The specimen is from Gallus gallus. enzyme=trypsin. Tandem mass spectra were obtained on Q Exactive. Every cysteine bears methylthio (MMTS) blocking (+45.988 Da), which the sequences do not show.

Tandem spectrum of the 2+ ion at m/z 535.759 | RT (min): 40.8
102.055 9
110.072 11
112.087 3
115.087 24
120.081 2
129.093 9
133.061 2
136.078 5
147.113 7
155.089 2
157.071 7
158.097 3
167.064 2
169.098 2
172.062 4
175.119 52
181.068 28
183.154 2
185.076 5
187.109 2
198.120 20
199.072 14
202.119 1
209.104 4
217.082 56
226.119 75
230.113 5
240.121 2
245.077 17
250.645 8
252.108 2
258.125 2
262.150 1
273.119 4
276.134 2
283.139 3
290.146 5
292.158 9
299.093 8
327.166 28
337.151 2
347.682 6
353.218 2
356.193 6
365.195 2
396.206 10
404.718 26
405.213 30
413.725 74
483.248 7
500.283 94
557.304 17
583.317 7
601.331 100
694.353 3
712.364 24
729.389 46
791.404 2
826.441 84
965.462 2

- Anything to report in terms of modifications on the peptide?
  No, there is none to report.

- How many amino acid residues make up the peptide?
  Peptide length = 9 residues.

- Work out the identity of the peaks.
  175.12: y(1)+ +R, 290.15: y(2)+ +D, 500.28: y(4)+ +PL, 250.65: y(4)++, 601.33: y(5)+ +T, 729.39: y(6)+ +Q, 365.20: y(6)++, 826.44: y(7)+ +P, 413.73: y(7)++, 245.08: b(2)+ +DE, 273.12: y(2)-NH3+, 583.32: y(5)-H2O+, 712.36: y(6)-NH3+, 356.19: y(6)-H2O++, 404.72: y(7)-H2O++, 405.21: y(7)-NH3++, 217.08: a(2)+, 202.12: internal QT-CO, 226.12: internal PQ, 230.11: internal QT, 327.17: internal PQT, 102.06: immonium E, 112.09: immonium R-NH3

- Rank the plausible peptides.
  DEPQTPLDR [almost certain]

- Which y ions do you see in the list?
  y1, y2, y4, y5, y6 and y7.